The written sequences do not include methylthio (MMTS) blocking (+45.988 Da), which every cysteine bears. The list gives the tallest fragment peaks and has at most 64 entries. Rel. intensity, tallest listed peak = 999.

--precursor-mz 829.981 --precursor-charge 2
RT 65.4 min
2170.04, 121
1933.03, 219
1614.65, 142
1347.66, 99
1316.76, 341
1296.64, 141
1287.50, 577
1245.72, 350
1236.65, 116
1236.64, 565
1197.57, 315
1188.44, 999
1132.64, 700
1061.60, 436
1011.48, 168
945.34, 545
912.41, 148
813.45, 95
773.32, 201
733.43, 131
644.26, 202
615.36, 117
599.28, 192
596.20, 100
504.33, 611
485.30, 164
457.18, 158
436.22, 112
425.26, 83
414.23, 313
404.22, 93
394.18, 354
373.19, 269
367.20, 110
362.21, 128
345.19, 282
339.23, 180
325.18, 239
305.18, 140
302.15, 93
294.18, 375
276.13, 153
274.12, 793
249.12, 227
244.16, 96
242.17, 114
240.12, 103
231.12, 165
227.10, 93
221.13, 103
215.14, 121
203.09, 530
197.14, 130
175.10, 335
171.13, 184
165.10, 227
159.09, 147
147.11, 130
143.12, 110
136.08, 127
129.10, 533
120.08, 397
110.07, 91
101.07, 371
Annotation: 294.18 y2 +KF | 504.33 y4 +PI | 733.43 y6 +TQ | 1061.60 y9 +SQL | 1132.64 y10 +A | 1245.72 y11 +L | 1316.76 y12 +A | 215.14 b2 +LT | 414.23 b4 +QA | 813.45 b8 | 615.36 y5-NH3 | 325.18 b3-H2O | 101.07 immonium Q | 120.08 immonium F
Plausible peptides: {"LTQALASQLTQPIKF": 0.99}
Molecular formula: C76H127N19O22 | Bonds covered: 9 of 14 | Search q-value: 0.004 | Cleavage: one end was not made by the enzyme | Order taken from the database: L1-T2, S7-Q8, T10-Q11, P12-I13, K14-F15

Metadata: Sample origin: Acipenser baerii. For digestion, trypsin was used. Tandem mass spectra were obtained on Orbitrap Exploris 480.